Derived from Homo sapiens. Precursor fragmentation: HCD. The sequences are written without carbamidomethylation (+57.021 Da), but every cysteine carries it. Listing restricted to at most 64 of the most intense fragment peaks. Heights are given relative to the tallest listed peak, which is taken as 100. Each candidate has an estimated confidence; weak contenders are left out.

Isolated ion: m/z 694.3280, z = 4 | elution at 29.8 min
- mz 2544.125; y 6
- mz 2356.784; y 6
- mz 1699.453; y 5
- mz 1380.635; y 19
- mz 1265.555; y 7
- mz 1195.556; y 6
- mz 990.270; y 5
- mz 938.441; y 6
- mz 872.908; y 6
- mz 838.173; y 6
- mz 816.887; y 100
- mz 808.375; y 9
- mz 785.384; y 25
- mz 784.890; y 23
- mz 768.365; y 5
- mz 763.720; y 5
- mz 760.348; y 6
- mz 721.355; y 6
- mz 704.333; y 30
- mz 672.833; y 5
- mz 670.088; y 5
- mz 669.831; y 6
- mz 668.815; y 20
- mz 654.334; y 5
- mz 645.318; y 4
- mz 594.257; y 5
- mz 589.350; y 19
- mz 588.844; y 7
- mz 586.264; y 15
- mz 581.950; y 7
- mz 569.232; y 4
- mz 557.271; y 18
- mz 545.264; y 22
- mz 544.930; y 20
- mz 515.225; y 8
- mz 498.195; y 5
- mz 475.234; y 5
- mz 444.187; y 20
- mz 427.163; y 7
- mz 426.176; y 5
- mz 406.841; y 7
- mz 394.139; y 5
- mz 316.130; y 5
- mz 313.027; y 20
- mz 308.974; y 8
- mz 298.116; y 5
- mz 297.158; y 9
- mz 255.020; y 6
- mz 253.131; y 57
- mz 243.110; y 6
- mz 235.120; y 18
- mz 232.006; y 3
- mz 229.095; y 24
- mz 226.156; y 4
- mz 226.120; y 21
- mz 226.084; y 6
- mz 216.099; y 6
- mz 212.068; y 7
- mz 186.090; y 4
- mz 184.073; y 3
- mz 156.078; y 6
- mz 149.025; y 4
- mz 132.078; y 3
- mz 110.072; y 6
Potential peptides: {"NNSQIASGQNQPQAAAGSHQLSM(+15.99)GQPH": "probable, 90%"}
Theoretical neutral mass: 2773.2587 Da
Precursor error: +8.7 ppm
Source protein: Rho GTPase-activating protein 17 (ARHGAP17, Q68EM7)
Location: 593-619
Measured neutral mass: 2773.283 Da
Order not fixed by the main ion series: A6-Q11, A15-Q25
Assigned peaks:
- mz 2544.125; y 6; ion unknown
- mz 2356.784; y 6; ion unknown
- mz 1699.453; y 5; ion unknown
- mz 1380.635; y 19; ion unknown
- mz 1265.555; y 7; ion unknown
- mz 1195.556; y 6; ion unknown
- mz 990.270; y 5; ion unknown
- mz 938.441; y 6; ion unknown
- mz 872.908; y 6; ion unknown
- mz 838.173; y 6; ion unknown
- mz 816.887; y 100; ion y16^2+
- mz 808.375; y 9; ion y16-17^2+
- mz 785.384; y 25; ion unknown
- mz 784.890; y 23; ion y16-64^2+
- mz 768.365; y 5; ion y15^2+
- mz 763.720; y 5; ion unknown
- mz 760.348; y 6; ion unknown
- mz 721.355; y 6; ion unknown
- mz 704.333; y 30; ion y14^2+
- mz 672.833; y 5; ion unknown
- mz 670.088; y 5; ion unknown
- mz 669.831; y 6; ion unknown
- mz 668.815; y 20; ion y13^2+
- mz 654.334; y 5; ion unknown
- mz 645.318; y 4; ion unknown
- mz 594.257; y 5; ion unknown
- mz 589.350; y 19; ion unknown
- mz 588.844; y 7; ion unknown
- mz 586.264; y 15; ion unknown
- mz 581.950; y 7; ion unknown
- mz 569.232; y 4; ion unknown
- mz 557.271; y 18; ion b5
- mz 545.264; y 22; ion y16^3+ isotope
- mz 544.930; y 20; ion y16^3+
- mz 515.225; y 8; ion unknown
- mz 498.195; y 5; ion unknown
- mz 475.234; y 5; ion unknown
- mz 444.187; y 20; ion b4
- mz 427.163; y 7; ion b4-17
- mz 426.176; y 5; ion b4-18
- mz 406.841; y 7; ion unknown
- mz 394.139; y 5; ion unknown
- mz 316.130; y 5; ion b3
- mz 313.027; y 20; ion unknown
- mz 308.974; y 8; ion unknown
- mz 298.116; y 5; ion b3-18
- mz 297.158; y 9; ion int(PQA)
- mz 255.020; y 6; ion unknown
- mz 253.131; y 57; ion y2
- mz 243.110; y 6; ion int(QN)
- mz 235.120; y 18; ion y2-18
- mz 232.006; y 3; ion unknown
- mz 229.095; y 24; ion b2
- mz 226.156; y 4; ion unknown
- mz 226.120; y 21; ion int(QP)
- mz 226.084; y 6; ion unknown
- mz 216.099; y 6; ion int(SQ)
- mz 212.068; y 7; ion b2-17
- mz 186.090; y 4; ion int(GQ)
- mz 184.073; y 3; ion unknown
- mz 156.078; y 6; ion y1
- mz 149.025; y 4; ion unknown
- mz 132.078; y 3; ion unknown
- mz 110.072; y 6; ion imm H